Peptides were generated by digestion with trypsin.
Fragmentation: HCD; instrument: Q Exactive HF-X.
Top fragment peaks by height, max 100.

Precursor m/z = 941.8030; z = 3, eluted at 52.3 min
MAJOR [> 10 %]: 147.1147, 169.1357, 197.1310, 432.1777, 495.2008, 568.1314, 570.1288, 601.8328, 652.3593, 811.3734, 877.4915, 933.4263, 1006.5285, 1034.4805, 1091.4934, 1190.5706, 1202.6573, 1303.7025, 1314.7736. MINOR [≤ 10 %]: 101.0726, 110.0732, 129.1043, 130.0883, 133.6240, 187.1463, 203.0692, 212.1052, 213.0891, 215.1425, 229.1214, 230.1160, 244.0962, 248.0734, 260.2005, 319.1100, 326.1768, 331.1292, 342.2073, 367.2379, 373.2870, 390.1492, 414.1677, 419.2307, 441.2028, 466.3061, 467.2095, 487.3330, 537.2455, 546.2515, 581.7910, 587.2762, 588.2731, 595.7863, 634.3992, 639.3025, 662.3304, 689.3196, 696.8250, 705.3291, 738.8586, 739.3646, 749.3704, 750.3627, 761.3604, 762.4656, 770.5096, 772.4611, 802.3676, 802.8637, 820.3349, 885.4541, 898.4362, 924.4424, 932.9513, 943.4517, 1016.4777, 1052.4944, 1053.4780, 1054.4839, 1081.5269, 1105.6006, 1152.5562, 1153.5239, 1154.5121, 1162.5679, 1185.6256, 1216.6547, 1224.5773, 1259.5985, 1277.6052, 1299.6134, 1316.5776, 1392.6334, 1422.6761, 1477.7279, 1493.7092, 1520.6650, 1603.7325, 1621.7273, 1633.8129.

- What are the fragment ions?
  1202.6573 (y10+), 601.8328 (y10++), 1190.5706 (b12+), 1006.5285 (y8+), 933.4263 (b9+), 811.3734 (b16++), 495.2008 (b4+), 1303.7025 (y11+), 147.1147 (y1+), 169.1357 (int. PV-CO), 877.4915 (y7+), 1091.4934 (b11+), 432.1777 (int. SDQT), 197.1310 (int. PV), 1034.4805 (b10+), 652.3593 (y11++), 1392.6334 (b14+), 331.1292 (int. SDQ), 260.2005 (y2+), 762.4656 (y6+), 101.0726 (imm. Q), 129.1043 (y1-H2O+), 1621.7273 (b16+), 546.2515 (b11++), 802.8637 (b16-NH3++), 595.7863 (b12++), 820.3349 (b8+), 467.2095 (b9++), 1105.6006 (y9+), 1016.4777 (b10-H2O+), 487.3330 (y4+), 244.0962 (int. DQ), 203.0692 (int. SD), 110.0732 (imm. H), 1277.6052 (b13+), 802.3676 (b16-H2O++), 215.1425 (int. IT), 373.2870 (y3+), 187.1463 (y3++), 326.1768 (int. PVE), 696.8250 (b14++), 130.0883 (y1-NH3+), 230.1160 (int. QT), 639.3025 (b13++), 1603.7325 (b16-H2O+), 212.1052 (int. PGG), 634.3992 (y5+), 441.2028 (int. PVED), 229.1214 (int. VE), 1185.6256 (y10-NH3+), 1633.8129 (y14+), 537.2455 (b11-H2O++), 1259.5985 (b13-H2O+), 1162.5679 (a12+), 1520.6650 (b15+), 587.2762 (b12-NH3++)

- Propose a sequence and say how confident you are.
  DNQHPGGNITGVSDQTPVEDQFNLIK
Estimated confidence: 99%

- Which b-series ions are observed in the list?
  b4, b8, b9, b10, b11, b12, b13, b14, b15 and b16.

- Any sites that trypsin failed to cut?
  None.

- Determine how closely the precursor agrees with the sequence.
  The error is +14.2 ppm relative to the theoretical m/z of 941.7896.

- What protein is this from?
  Tryptophan ABC transporter substrate-binding protein (trpX, A0AAW9K018, Carnobacterium maltaromaticum), residues 134 to 159.